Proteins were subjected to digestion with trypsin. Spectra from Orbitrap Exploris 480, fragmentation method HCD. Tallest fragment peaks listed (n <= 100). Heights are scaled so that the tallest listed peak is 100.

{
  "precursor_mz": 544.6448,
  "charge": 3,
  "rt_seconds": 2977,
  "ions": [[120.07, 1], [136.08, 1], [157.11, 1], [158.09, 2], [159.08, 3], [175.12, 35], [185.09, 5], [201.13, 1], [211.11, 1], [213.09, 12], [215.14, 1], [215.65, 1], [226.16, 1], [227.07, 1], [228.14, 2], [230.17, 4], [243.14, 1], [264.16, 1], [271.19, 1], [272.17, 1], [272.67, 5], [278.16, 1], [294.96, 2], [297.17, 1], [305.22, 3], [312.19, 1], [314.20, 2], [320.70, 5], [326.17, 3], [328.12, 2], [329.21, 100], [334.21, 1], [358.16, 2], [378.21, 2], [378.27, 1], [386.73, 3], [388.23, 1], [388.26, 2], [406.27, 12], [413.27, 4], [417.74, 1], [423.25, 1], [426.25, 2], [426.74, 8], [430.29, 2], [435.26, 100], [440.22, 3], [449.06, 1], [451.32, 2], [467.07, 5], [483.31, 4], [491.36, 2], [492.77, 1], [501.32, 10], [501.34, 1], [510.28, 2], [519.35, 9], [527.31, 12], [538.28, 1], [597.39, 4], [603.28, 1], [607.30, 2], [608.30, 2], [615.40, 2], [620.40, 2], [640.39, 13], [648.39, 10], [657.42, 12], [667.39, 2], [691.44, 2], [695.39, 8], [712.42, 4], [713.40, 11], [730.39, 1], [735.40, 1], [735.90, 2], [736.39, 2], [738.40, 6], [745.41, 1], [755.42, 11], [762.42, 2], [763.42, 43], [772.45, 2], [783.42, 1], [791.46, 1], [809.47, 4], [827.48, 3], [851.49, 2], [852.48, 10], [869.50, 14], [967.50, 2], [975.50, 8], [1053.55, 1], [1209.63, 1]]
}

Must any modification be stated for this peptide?
Yes. To report: a TMTpro tag on the N-terminus.

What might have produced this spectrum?
[+304.2071]-TLEDPDLNVRR
Certainty: 99%
Next best: n/a

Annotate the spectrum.
157.11: y1-H2O, 158.09: y1-NH3, 175.12: y1, 185.09: DP-CO internal, 213.09: DP internal, 215.14: LE-CO internal, 215.65: y3(2+), 228.14: LN internal, 243.14: LE internal, 264.16: y4-NH3(2+), 272.67: y4(2+), 305.22: cleaved tag, 314.20: y2-NH3, 320.70: y5-NH3(2+), 326.17: PDL internal, 328.12: DPD internal, 329.21: y5(2+), 358.16: LED internal, 378.21: y6-NH3(2+), 378.27: a1, 386.73: y6(2+), 406.27: b1, 413.27: y3-NH3, 426.25: y7-H2O(2+), 426.74: y7-NH3(2+), 430.29: y3, 435.26: y7(2+), 440.22: PDLN internal, 483.31: LNVR internal, 491.36: a2, 492.77: y8(2+), 501.34: b2-H2O, 519.35: b2, 527.31: y4-NH3, 620.40: a3, 640.39: y5-NH3, 648.39: b3, 657.42: y5, 695.39: PDLNVR internal, 745.41: b4-H2O, 755.42: y6-NH3, 763.42: b4, 772.45: y6, 851.49: y7-H2O, 852.48: y7-NH3, 869.50: y7, 967.50: y8-NH3, 975.50: b6, 1209.63: y10-NH3

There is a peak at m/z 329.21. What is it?
The peak at m/z 329.21 comes from y5(2+), that is, the last 5 residues (LNVRR), charge 2+.

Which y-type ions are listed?
y1, y3, y4, y5, y6, y7 and y8.